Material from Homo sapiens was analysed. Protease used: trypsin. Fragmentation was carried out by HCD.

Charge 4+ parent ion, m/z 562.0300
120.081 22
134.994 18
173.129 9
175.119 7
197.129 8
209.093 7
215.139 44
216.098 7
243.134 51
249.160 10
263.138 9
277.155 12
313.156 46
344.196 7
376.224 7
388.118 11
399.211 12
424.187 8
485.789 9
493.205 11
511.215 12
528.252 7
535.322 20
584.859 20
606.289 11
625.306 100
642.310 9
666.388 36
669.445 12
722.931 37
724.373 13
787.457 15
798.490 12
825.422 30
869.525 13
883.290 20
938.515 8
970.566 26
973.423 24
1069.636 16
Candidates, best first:
* EPSQSLLEEM(+15.99)FLTVPESHR 90%
Mods: oxidation on M10
Formula: C97H153N25O34S
Monoisotopic mass: 2244.0732 Da
Neutral mass: 2244.091 Da
Order taken from the database: E1-L6, L7-F11, S17-H18
Explained peaks:
mz,ion
625.306,y(5)+
313.156,y(5)++
825.422,y(7)+
120.081,immonium F
724.373,y(6)+
399.211,y(3)+
511.215,b(5)-H2O+
642.310,b(6)+
938.515,y(8)+
424.187,b(4)-H2O+
528.252,y(4)+
209.093,b(2)-H2O+
175.119,y(1)+